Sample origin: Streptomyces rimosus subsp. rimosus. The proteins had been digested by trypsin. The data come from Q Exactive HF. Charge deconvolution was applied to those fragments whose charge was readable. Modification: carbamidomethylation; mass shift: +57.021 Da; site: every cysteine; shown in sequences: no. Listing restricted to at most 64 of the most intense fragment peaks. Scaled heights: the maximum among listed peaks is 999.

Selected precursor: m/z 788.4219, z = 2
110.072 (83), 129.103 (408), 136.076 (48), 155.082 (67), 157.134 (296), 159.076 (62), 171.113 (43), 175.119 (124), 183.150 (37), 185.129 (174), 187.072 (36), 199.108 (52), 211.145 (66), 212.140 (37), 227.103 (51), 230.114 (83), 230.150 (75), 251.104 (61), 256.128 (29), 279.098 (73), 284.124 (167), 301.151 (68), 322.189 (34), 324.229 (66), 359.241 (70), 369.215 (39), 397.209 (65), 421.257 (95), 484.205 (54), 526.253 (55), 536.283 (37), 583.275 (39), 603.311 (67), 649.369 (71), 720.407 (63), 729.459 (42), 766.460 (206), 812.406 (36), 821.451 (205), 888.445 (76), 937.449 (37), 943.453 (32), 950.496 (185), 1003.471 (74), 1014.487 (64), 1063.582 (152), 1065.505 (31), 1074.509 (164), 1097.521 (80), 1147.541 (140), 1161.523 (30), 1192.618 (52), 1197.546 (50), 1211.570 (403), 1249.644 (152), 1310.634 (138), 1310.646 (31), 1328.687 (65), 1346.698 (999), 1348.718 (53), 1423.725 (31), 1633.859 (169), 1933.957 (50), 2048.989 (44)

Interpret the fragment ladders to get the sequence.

Charge 2+ and m/z 788.4219 put the neutral mass of the precursor at 1574.829 Da.

The y ladder begins at 19.018 (water plus a proton) and is read from the C-terminus:
y1 175.119: +156.101 = R
y2 322.189: +147.070 = F
y3 421.257: +99.068 = V
y4 536.283: +115.026 = D
y5 649.369: +113.086 = L/I
y6 720.407: +71.038 = A
y7 821.451: +101.044 = T
y8 950.496: +129.045 = E
y9 1063.582: +113.086 = L/I
y10 1192.618: +129.036 = E
y11 1249.644: +57.026 = G
y12 1346.698: +97.054 = P
What remains between the final y ion and the whole peptide (MH+)? 229.14 = possibly K + T

Sequence with mass gaps: [gap 229.14]PGELETALDVFR. L is written for L/I.

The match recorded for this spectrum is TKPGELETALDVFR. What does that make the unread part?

Gap 229.14 -> TK (229.143)
Its calculated mass is 1574.830 Da, and the precursor gives 1574.829.

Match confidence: confident, 99%
Labelled peaks: y1 175.119; y2 322.189; y3 421.257; y4 536.283; y5 649.369; y6 720.407; y7 821.451; y8 950.496; y9 1063.582; y10 1192.618; y11 1249.644; y12 1346.698; b2 230.150; y12-H2O 1328.687; b2-H2O 212.140; int PGE 284.124; int PGEL 397.209; int PGELE 526.253